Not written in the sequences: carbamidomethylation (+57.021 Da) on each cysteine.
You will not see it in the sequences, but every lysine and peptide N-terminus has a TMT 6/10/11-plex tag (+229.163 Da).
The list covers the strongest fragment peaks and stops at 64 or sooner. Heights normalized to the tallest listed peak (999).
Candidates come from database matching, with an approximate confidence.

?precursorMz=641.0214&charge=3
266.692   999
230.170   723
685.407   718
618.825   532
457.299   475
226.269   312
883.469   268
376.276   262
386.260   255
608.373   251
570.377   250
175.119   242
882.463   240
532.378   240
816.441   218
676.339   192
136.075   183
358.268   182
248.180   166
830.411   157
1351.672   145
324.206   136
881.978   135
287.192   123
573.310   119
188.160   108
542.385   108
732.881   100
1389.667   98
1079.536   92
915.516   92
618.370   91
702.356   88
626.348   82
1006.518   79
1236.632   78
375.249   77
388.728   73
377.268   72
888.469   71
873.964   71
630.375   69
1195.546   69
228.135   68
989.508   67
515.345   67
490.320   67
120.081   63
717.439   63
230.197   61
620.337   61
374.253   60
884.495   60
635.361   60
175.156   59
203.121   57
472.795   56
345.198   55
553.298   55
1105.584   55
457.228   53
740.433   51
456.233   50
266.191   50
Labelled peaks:
175.119: y1+ +R
532.378: y2+ +K
266.692: y2++
324.206: y3++ +D
388.728: y4++ +E
1006.518: y6+ +TE
1105.584: y7+ +V
553.298: y7++
1236.632: y8+ +M
618.825: y8++
1351.672: y9+ +N[+0.9840]
676.339: y9++
732.881: y10++ +I
287.192: b1+ +G
386.260: b2+ +V
457.299: b3+ +A
570.377: b4+ +I
685.407: b5+ +N[+0.9840]
816.441: b6+ +M
915.516: b7+ +V
1389.667: b11+
873.964: b12++ +K
515.345: y2-NH3+
630.375: y3-NH3+
888.469: y5-NH3+
989.508: y6-NH3+
358.268: a2+
542.385: a4+
230.170: whole tag
Peptide call: GVAIN[+0.9840]MVTEEDKR
Match probability: 0.99
Mods: deamidation on N5
Formula: C76[13C]8H143N19[15N]2O27S
Theoretical neutral mass: 1920.0392 Da
Mass error: +1.6 ppm
Bond coverage: 11 of 12
Source protein: Eukaryotic initiation factor 4A-I (EIF4A1, P60842)
Protein positions: 370-382
Species: Homo sapiens
Residues whose order the peaks leave open: T8-E9

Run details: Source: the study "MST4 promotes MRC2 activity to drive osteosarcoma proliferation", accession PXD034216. The sample was obtained from Homo sapiens. The sample was digested using trypsin. Which instrument and fragmentation? Orbitrap Fusion and HCD.